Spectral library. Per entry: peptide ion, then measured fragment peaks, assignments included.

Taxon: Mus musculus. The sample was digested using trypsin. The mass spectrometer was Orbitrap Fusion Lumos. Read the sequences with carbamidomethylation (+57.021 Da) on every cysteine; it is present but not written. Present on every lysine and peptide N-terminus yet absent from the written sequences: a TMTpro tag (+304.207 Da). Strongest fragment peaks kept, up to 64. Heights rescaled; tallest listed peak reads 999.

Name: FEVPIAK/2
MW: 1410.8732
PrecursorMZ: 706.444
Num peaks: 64
110.071 715
120.081 355 immonium F
136.075 252
155.081 71
158.092 63
159.091 221
173.149 59
175.119 200
183.149 116
197.128 81
201.123 59
209.103 60
211.144 70
230.170 668
232.176 172
235.118 114
248.194 66
266.124 64
305.214 614 tag ion
321.209 66
323.224 615
376.287 60
378.266 80
388.287 225
390.303 90
404.282 130
418.298 172
424.288 175 a1
451.319 779 y1
452.282 336 b1
519.309 336
522.356 449 y2
535.267 89
548.372 62
552.366 60
553.330 176 a2
575.366 70
577.373 124
581.325 999 b2
593.310 164
604.361 70
609.388 172
645.425 64
652.398 225 a3
656.367 113
673.395 87
678.399 72
680.392 557 b3
693.295 65
732.493 737 y4
777.444 107 b4
784.426 78
831.560 77 y5
839.471 116
855.463 137
871.519 90
890.528 96 b5
1083.574 367
1150.557 75
1154.649 61
1251.743 73
1255.756 292
1429.847 83
1457.841 62
ID confidence: 0.99

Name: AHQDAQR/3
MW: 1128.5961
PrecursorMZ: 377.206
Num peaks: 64
110.071 999 immonium H
112.087 94 immonium R-NH3
113.071 41
115.050 28
115.086 80
116.055 48
116.070 92
118.062 80
120.068 114
140.081 29
145.060 52
150.098 31
154.086 29
155.092 40
156.076 30
157.108 40 y1-H2O
158.092 120 y1-NH3
172.108 30 int(AQ-CO)
175.118 438 y1
184.071 33
197.103 29
200.103 32 int(AQ)
207.642 35
209.103 32
221.103 38
225.098 28
230.170 59
243.161 37
248.193 37
249.098 48
252.095 45
269.122 53
272.171 58
280.911 73
286.150 74 y2-NH3
298.921 69
303.177 34 y2
305.214 305 tag ion
321.209 43
323.224 82
348.256 171 a1
357.187 31 y3-NH3
362.235 108
370.189 37 b4-NH3 2+
374.214 218 y3
431.257 38
451.319 43
485.257 49
489.241 107 y4
513.310 34 b2
549.778 40
600.273 81 y5-NH3
617.299 97 y5
719.320 100
753.349 30
843.454 42
897.474 58
900.474 91
954.495 50
987.506 54
996.539 29
1011.517 106
1044.527 58
1155.572 99
ID confidence: 0.98

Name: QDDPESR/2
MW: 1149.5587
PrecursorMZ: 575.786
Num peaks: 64
110.071 30
112.087 40 immonium R-NH3
115.086 18
116.070 26
157.108 14 y1-H2O
158.092 56 y1-NH3
175.119 195 y1
181.587 16
185.092 14 int(DP-CO)
199.107 47 int(PE-CO)
202.118 21
213.087 17 int(DP)
227.102 70 int(PE)
230.170 63
232.177 12
244.140 21 y2-H2O
245.124 58 y2-NH3
262.150 413 y2
296.124 13 int(PES-H2O)
305.214 54 tag ion
314.134 26 int(PES)
323.224 43
324.118 36
331.161 14
356.156 16
374.166 14 y3-NH3
388.117 29
405.277 15 a1
414.278 14
428.213 14
433.272 36 b1
442.272 17
446.918 14
451.319 29
453.208 23
454.192 17
470.234 40 y4-H2O
471.219 99 y4-NH3
488.245 999 y4
525.942 16
548.299 73 b2
554.621 45
567.315 27
586.244 17 y5-NH3
591.341 17
603.272 61 y5
663.325 249 b3
670.319 29
709.422 14
718.298 14 y6
751.365 22
752.864 17
861.425 14
975.411 49
978.417 52
990.434 19
991.428 55
993.436 250
993.562 18
994.496 22
994.565 20
995.503 35
995.568 39
1505.730 39
ID confidence: 0.99

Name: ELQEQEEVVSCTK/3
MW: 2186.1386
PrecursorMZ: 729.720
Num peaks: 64
110.071 214
136.075 148
143.117 88
148.859 75
158.092 94
169.133 115
175.119 218
183.112 103
197.128 94
200.139 227
228.134 321
230.170 334
232.176 80
240.097 203 int(QE-H2O)
241.081 226 int(EE-H2O)
258.108 236 int(QE)
259.092 162 int(EE)
262.150 999
305.214 268 tag ion
323.224 88
325.186 116
338.203 129
342.177 140
348.256 80
352.113 101
369.139 121
376.251 232
377.177 334
388.287 136
434.256 471 b1
451.319 583 y1
489.197 119
489.334 95
534.356 218 y2-H2O
547.340 605 b2
552.367 395 y2
560.372 126
561.335 77
564.365 102
631.409 89
671.415 177
675.399 816 b3
712.397 224 y3
746.472 131
755.414 248
776.443 85 a4
799.429 407 y4
804.441 774 b4
870.440 116
881.433 122
897.509 192
898.503 234 y5
932.499 344 b5
961.507 162
1033.504 80
1061.541 380 b6
1134.551 154
1190.583 309 b7
1268.721 112
1285.597 74
1289.642 117 b8
1301.617 294
1303.619 197
1385.698 212
ID confidence: 0.99

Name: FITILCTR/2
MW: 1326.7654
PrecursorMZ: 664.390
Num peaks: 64
110.071 103
116.070 25
120.081 106 immonium F
136.075 60
158.092 21 y1-NH3
159.091 20
175.119 99 y1
183.149 20
215.139 21
230.077 42
230.170 91
232.177 20
259.140 27 y2-NH3
276.166 27 y2
305.214 100 tag ion
323.224 67
343.161 22
376.287 22
377.214 28
388.287 33
404.282 107
418.298 53
419.170 33 y3-NH3
424.287 24 a1
434.256 40
451.319 151
452.282 69 b1
468.278 25
491.278 22
517.366 79
525.298 29
547.341 23
565.365 46 b2
603.359 19
606.283 34
614.380 35
630.450 29
638.382 28
662.365 33 y5
666.413 82 b3
699.472 24
707.403 37
725.414 46
734.364 24
743.402 19
745.451 28
755.388 30
763.418 36 y6
776.388 33
779.497 45 b4
788.518 21
876.494 44 y7
892.580 27 b5
1037.499 21
1085.647 65
1098.606 33
1126.619 59
1150.606 29
1153.620 61
1155.625 38
1170.644 999
1197.635 58
1267.788 72
1295.786 162
ID confidence: 0.99

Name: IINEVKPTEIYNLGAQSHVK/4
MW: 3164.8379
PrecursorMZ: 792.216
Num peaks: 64
110.071 154 immonium H
136.075 76 immonium Y
171.112 32 int(LG)
181.097 47 int(PT-H2O)
197.103 29 int(SH-CO)
199.107 39 int(PT)
209.139 36 int(HV-CO)
225.098 71 int(SH)
228.134 48 int(IN)
230.170 173
232.176 41
237.134 38 int(HV)
304.230 25
305.214 235 tag ion
310.139 74 int(PTE-H2O)
328.150 106 int(PTE)
387.742 37 y4 2+
388.287 186
390.303 129 a1
413.239 36
418.298 360 b1
441.234 53 int(PTEI)
450.317 26
451.319 616 y1
461.303 43
481.214 26
515.801 30 y7 2+
531.381 148 b2
550.387 425 y2
604.296 26 int(PTEIY)
645.424 102 b3
687.446 293 y3
712.756 29
718.338 37 int(PTEIYN)
746.471 42 a4
760.450 33 int(KPTE)
774.469 418 b4
802.997 26
845.540 44
859.535 28
885.511 48 y5-NH3
888.545 62
890.560 79
1030.593 129 y7
1060.469 29
1149.715 214
1166.671 41
1257.720 44 y9
1277.842 91 a6
1305.836 999 b6
1428.823 25
1503.934 44 b8
1614.965 31 b9-H2O
1632.979 366 b9
1706.889 28
1746.062 452 b10
1861.001 47 y14
1909.123 73 b11
2023.164 156 b12
2136.260 34 b13
2193.273 68 b14
2264.306 40 b15
2853.594 39
3008.712 112
ID confidence: 0.99